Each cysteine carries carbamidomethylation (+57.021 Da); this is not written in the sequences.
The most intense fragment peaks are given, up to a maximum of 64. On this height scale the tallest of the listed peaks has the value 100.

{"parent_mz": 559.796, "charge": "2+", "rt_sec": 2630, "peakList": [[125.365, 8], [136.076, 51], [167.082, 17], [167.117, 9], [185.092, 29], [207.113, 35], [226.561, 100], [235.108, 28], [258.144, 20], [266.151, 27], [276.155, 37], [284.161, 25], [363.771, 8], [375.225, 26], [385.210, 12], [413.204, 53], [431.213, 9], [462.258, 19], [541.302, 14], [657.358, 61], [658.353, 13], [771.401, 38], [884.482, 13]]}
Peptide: YAINPLNGEK, 90%
Bonds covered: 4 of 9; Organism: Fervidobacterium gondwanense; Neutral mass: 1117.577 Da
Fragment ions:
136.076,immonium Y
207.113,a2
235.108,b2
258.144,y2-H2O
276.155,y2
657.358,y6
771.401,y7
884.482,y8

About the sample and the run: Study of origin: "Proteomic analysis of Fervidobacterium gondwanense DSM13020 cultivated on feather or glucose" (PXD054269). The origin of the sample is Fervidobacterium gondwanense DSM 13020. Sample conditions: strain: DSM 13020; genome: CP126501. The peptides come from proteins digested with trypsin. The instrument was Orbitrap Exploris 480.